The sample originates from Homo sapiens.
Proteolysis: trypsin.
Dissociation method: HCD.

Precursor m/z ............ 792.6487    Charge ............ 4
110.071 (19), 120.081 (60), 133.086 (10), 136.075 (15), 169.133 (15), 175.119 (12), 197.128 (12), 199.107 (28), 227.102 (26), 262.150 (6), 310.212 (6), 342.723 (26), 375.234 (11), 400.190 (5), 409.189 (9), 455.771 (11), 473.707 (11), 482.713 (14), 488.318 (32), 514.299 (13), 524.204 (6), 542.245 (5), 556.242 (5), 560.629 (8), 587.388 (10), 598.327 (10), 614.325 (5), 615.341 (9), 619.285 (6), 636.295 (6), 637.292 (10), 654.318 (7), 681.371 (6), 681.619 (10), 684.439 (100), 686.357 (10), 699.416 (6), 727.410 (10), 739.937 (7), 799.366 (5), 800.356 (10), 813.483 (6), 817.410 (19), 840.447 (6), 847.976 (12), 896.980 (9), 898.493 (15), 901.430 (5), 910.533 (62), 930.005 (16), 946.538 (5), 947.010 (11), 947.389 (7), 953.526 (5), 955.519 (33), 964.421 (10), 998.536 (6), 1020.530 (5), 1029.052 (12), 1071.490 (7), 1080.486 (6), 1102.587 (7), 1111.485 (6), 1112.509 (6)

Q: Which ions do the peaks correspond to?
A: 684.439 -> y6; 910.533 -> y8; 120.081 -> imm F; 955.519 -> y17++; 488.318 -> y4; 199.107 -> int(PE-CO); 227.102 -> int(PE); 342.723 -> y6++; 110.071 -> imm H; 136.075 -> imm Y; 898.493 -> y16++; 169.133 -> int(VP-CO); 482.713 -> b8++; 847.976 -> y15++; 197.128 -> int(VP); 1029.052 -> y18++; 175.119 -> y1; 455.771 -> y8++; 473.707 -> b8-H2O++; 947.010 -> y17-NH3++; 375.234 -> y3; 800.356 -> b7-NH3; 964.421 -> b8; 587.388 -> y5; 637.292 -> b6-NH3; 409.189 -> int(FFN); 739.937 -> y13++; 1102.587 -> y19++; 654.318 -> b6; 1071.490 -> b18-NH3++; 947.389 -> b8-NH3; 524.204 -> b5-NH3; 262.150 -> y2; 310.212 -> int(PVL); 1111.485 -> b9; 813.483 -> y7; 400.190 -> b7-H2O++; 799.366 -> b7-H2O; 556.242 -> b9++

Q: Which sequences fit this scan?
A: QSTHSIYM[Oxidation]FFNTSELREAVPEPVLLSR (0.99)

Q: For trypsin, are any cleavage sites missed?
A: 1, on the C-terminal side of R16.